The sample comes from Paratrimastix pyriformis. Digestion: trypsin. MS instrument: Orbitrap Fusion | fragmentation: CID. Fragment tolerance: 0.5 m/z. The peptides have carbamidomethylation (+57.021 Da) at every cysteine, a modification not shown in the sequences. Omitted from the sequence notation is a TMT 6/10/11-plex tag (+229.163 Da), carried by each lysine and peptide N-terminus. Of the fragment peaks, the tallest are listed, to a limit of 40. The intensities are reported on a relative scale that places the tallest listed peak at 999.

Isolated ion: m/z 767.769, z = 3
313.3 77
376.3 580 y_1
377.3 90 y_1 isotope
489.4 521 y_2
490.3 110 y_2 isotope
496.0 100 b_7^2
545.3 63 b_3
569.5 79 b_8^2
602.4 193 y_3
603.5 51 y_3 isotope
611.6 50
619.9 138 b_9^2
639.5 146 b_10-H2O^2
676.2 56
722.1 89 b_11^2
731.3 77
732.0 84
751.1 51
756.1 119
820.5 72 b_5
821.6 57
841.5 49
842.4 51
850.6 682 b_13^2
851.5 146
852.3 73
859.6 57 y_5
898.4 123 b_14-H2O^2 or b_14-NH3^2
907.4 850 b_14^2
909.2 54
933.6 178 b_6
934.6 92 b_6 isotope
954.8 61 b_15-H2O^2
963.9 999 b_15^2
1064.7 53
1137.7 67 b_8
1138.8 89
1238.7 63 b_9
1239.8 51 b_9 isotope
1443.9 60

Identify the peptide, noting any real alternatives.
DSLFQLGFTGFQELLK
Confidence: 99%